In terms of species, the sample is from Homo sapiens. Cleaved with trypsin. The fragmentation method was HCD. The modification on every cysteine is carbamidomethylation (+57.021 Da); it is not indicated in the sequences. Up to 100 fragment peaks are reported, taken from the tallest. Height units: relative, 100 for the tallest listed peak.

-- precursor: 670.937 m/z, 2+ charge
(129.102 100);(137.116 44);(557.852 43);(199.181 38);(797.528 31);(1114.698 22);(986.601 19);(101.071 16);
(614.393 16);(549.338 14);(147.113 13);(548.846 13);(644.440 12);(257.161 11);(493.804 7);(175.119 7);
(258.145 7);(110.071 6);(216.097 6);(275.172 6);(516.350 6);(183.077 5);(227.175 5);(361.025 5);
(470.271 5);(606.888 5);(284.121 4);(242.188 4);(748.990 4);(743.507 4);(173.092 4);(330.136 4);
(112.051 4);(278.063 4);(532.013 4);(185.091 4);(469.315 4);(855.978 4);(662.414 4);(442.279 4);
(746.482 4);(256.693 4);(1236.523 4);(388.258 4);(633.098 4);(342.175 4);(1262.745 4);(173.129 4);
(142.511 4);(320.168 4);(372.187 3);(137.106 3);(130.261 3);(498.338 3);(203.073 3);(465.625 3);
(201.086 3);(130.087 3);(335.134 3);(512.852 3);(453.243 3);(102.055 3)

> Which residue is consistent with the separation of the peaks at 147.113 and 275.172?
Gap 128.059: glutamine (Q), residue mass 128.059.

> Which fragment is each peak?
147.113: y1, 275.172: y2, 388.258: y3, 516.350: y4, 986.601: y8, 493.804: y8^2, 1114.698: y9, 557.852: y9^2, 614.393: y10^2, 227.175: b2, 469.315: b4, 129.102: y1-18, 130.087: y1-17, 257.161: y2-18, 258.145: y2-17, 498.338: y4-18, 548.846: y9-18^2, 549.338: y9-17^2, 199.181: a2, 242.188: int IK, 372.187: int KNE, 101.071: imm Q, 102.055: imm E

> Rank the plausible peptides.
  IIKNEVKKLQK, probability 0.99

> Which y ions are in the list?
y1, y2, y3, y4, y8, y9 and y10.

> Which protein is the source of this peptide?
Large ribosomal subunit protein eL14 (RPL14, P50914), residues 122 to 132.

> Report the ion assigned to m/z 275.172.
m/z 275.172 is due to y2, that is, the last 2 residues (QK), charge 1+.

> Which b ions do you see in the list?
b2 and b4.